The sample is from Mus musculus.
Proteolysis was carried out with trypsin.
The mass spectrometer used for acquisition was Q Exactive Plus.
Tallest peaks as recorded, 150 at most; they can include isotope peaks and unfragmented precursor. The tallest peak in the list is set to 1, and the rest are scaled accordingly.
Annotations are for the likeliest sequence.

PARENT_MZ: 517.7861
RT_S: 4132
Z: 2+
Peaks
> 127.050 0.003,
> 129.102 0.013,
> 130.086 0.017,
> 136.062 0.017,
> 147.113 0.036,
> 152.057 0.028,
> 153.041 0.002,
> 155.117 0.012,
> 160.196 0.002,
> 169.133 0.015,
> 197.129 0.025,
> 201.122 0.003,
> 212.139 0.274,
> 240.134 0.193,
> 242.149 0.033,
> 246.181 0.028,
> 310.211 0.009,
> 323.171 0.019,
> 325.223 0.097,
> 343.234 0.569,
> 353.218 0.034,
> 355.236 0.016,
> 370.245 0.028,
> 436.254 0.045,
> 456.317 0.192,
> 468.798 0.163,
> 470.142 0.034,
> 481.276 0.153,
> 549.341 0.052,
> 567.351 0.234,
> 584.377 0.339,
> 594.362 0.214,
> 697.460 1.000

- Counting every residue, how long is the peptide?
  Residues: 9.

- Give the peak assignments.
  y1+ = 147.113 | y2+ = 246.181 | y3+ = 343.234 | y4+ = 456.317 | y5+ = 584.377 | y6+ = 697.460 | y1-H2O+ = 129.102 | y1-NH3+ = 130.086 | y3-H2O+ = 325.223 | y5-NH3+ = 567.351 | b2-H3PO4+ = 127.050 | b3-H3PO4+ = 240.134 | b4-H3PO4+ = 353.218 | b5-H3PO4+ = 481.276 | b6-H3PO4+ = 594.362 | prec-H3PO4++ = 468.798 | internal-PV-CO = 169.133 | internal-PV = 197.129 | internal-LQ = 242.149 | internal-IPV = 310.211 | internal-LLQ = 355.236

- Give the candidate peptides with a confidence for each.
    GS(+79.97)LLQIPVK | very strong, 99%

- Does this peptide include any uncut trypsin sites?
  No missed sites.

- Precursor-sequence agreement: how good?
  Compared with the calculated m/z (517.7859), the error amounts to +0.3 ppm.